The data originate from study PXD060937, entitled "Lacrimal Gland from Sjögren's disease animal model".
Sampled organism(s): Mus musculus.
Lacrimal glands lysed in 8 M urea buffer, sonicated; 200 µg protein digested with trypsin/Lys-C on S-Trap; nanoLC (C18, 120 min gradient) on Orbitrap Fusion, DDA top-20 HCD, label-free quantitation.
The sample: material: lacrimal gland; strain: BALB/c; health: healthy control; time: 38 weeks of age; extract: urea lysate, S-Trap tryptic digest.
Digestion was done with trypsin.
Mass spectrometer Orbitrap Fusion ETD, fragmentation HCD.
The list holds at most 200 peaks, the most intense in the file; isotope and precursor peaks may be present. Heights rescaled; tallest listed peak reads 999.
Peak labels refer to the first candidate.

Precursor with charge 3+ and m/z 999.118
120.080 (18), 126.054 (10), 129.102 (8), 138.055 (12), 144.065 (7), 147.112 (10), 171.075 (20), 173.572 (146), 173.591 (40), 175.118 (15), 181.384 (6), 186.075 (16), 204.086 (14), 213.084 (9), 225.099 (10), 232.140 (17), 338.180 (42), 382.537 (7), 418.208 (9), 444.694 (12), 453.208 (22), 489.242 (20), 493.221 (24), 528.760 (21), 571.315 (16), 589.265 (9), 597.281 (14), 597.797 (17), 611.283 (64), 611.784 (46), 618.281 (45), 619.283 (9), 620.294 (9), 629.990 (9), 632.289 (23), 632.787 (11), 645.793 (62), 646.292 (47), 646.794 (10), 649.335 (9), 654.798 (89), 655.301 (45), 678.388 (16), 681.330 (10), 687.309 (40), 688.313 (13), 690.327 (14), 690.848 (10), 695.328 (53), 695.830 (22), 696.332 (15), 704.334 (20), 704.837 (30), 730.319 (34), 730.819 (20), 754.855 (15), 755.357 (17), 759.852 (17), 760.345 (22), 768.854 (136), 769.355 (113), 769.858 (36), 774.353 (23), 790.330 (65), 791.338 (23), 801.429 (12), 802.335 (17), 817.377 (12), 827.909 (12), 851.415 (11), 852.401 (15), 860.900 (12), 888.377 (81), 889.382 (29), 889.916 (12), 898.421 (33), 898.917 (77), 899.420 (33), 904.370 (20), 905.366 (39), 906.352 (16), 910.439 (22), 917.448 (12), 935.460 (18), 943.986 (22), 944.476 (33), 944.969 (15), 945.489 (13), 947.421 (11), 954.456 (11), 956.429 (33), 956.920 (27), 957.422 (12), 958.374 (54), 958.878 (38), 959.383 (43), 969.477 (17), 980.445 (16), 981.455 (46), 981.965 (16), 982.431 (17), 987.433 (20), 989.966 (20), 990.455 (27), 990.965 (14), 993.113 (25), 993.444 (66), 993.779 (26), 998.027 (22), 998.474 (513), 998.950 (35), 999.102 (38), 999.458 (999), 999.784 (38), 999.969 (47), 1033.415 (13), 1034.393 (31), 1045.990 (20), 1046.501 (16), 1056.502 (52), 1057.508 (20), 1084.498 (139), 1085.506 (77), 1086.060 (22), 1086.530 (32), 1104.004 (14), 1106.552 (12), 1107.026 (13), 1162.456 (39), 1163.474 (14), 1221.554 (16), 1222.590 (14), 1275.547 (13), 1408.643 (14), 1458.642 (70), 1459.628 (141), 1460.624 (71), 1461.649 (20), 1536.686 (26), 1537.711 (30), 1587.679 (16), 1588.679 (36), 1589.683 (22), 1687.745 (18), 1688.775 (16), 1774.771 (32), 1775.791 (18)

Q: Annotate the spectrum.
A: 175.118 -> y1, 232.140 -> y2, 418.208 -> y4, 489.242 -> y5, 618.281 -> y6, 790.330 -> y8, 905.366 -> y9, 1034.393 -> y10, 1162.456 -> y11, 1275.547 -> y12, 1459.628 -> y14, 730.319 -> y14^2, 1588.679 -> y15, 1687.745 -> y16, 1774.771 -> y17, 956.429 -> y18^2, 774.353 -> b6, 888.377 -> b7, 444.694 -> b7^2, 493.221 -> b8^2, 1084.498 -> b9, 1221.554 -> b10, 611.283 -> b10^2, 654.798 -> b11^2, 704.334 -> b12^2, 1536.686 -> b13, 768.854 -> b13^2, 817.377 -> b14^2, 860.900 -> b15^2, 917.448 -> b16^2, 981.455 -> b17^2, 1045.990 -> b18^2, 947.421 -> y18-18^2, 645.793 -> b11-18^2, 695.328 -> b12-18^2, 759.852 -> b13-18^2, 760.345 -> b13-17^2, 852.401 -> b15-17^2, 1056.502 -> a9, 993.113 -> parent-18^3, 993.444 -> parent-17^3, 213.084 -> int. PD, 225.099 -> int. HS, 453.208 -> int. HSVE, 120.080 -> immonium F, 611.784 -> b10^2 M+1, 619.283 -> y6 M+1, 646.292 -> b11-18^2 M+1, 646.794 -> b11-18^2 M+2, 655.301 -> b11^2 M+1, 695.830 -> b12-18^2 M+1, 696.332 -> b12-18^2 M+2, 704.837 -> b12^2 M+1, 730.819 -> y14^2 M+1, 769.355 -> b13^2 M+1, 769.858 -> b13^2 M+2, 791.338 -> y8 M+1, 889.382 -> b7 M+1, 981.965 -> b17^2 M+1, 993.779 -> parent-17^3 M+1, 1057.508 -> a9 M+1, 1085.506 -> b9 M+1, 1460.624 -> y14 M+1, 1589.683 -> y15 M+1

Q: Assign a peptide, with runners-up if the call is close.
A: FPDREENPVHSVEPSIQEN(deam)GDEAGEGR (near certain, 98%)

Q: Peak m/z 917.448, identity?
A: Ion: b16^2. m/z: 917.448. Corresponds to the first 16 residues (FPDREENPVHSVEPSI), charge 2+.

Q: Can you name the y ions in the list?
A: y1, y2, y4, y5, y6, y8, y9, y10, y11, y12, y14, y15, y16, y17 and y18.